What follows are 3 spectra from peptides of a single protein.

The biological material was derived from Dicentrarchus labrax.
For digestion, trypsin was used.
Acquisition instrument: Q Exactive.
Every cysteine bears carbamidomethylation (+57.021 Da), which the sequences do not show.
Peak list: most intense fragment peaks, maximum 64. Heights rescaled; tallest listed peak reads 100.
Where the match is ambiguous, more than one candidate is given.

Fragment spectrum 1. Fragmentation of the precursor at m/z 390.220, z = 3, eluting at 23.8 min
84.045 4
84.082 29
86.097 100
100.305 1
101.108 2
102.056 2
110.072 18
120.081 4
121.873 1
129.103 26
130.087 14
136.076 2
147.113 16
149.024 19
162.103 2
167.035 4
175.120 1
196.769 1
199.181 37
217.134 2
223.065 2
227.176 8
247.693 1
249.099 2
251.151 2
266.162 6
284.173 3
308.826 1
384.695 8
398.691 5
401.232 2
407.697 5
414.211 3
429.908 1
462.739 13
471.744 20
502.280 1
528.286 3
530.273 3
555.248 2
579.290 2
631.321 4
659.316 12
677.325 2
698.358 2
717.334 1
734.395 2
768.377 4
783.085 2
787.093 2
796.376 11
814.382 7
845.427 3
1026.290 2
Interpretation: ILPFREEHK, almost certain
Assignments: 84.045 imm E-H2O | 84.082 imm K-NH3 | 86.097 imm L/I | 101.108 imm K | 102.056 imm E | 110.072 imm H | 120.081 imm F | 129.103 y1-H2O | 130.087 y1-NH3 | 147.113 y1 | 199.181 a2 | 227.176 b2 | 266.162 y2-H2O | 284.173 y2 | 401.232 int. PFR | 414.211 y6-H2O++ | 462.739 y7-H2O++ | 471.744 y7++ | 528.286 y8++ | 530.273 int. PFRE | 659.316 int. PFREE | 698.358 y5 | 796.376 int. PFREEH | 845.427 y6

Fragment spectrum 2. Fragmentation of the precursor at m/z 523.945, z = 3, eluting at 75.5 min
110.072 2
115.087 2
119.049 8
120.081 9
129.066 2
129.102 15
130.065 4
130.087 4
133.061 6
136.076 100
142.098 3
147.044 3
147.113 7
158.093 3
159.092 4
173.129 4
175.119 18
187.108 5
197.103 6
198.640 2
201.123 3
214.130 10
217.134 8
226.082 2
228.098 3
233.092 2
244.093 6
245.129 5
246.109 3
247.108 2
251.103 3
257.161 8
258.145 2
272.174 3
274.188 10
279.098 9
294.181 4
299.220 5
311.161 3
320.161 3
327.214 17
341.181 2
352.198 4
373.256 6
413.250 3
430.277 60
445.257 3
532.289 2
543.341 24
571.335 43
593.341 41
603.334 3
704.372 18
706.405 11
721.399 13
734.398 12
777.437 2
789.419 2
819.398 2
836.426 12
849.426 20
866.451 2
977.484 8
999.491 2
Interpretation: GRIPFYDQYGVVR, almost certain
Assignments: 120.081 imm F | 136.076 imm Y | 158.093 y1-NH3 | 175.119 y1 | 197.103 b2-NH3 | 214.130 b2 | 217.134 int. PF-CO | 244.093 int. DQ | 245.129 int. PF | 251.103 int. YD-CO | 257.161 y2-NH3 | 274.188 y2 | 279.098 int. YD | 299.220 a3 | 320.161 int. YGV | 327.214 b3 | 373.256 y3 | 413.250 y4-NH3 | 430.277 y4 | 543.341 a5 | 571.335 b5 | 593.341 y5 | 704.372 y6-NH3 | 706.405 a6 | 721.399 y6 | 734.398 b6 | 819.398 y7-NH3 | 836.426 y7 | 849.426 b7 | 977.484 b8 | 999.491 y8

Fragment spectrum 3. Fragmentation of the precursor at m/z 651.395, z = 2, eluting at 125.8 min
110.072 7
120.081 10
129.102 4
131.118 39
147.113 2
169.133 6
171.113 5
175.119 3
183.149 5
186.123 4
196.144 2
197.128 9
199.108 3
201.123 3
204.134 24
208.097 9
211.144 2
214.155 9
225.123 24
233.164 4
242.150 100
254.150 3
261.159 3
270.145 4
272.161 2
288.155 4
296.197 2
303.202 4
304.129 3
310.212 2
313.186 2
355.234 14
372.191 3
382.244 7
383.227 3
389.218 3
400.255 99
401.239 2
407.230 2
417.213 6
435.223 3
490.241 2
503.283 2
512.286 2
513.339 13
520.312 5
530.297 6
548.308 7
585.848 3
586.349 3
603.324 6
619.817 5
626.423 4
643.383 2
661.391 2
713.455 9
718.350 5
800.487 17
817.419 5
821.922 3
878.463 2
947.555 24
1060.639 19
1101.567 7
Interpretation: LQIFSSLLPVGK, almost certain
Assignments: 120.081 imm F | 129.102 y1-H2O | 147.113 y1 | 169.133 int. PV-CO | 183.149 int. LP-CO | 186.123 y2-H2O | 197.128 int. PV | 201.123 int. SL | 204.134 y2 | 211.144 int. LP | 214.155 a2 | 225.123 b2-NH3 | 233.164 int. IF-CO | 242.150 b2 | 254.150 int. PVG | 261.159 int. IF | 270.145 int. SSL-H2O | 288.155 int. SSL | 303.202 y3 | 310.212 int. LPV | 355.234 b3 | 382.244 y4-H2O | 383.227 y4-NH3 | 389.218 int. QIF | 400.255 y4 | 401.239 int. SSLL | 435.223 int. IFSS | 513.339 y5 | 585.848 y11-H2O++ | 586.349 y11-H2O++ M+1 | 626.423 y6 | 713.455 y7 | 800.487 y8 | 947.555 y9 | 1060.639 y10

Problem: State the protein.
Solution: GDH/6PGL endoplasmic bifunctional protein (h6pd, A0A8P4G5N0).

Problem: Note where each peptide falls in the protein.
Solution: ILPFREEHK (219-227), GRIPFYDQYGVVR (254-266), LQIFSSLLPVGK (299-310).

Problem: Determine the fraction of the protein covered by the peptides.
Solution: Coverage = 34/791 residues = 4%.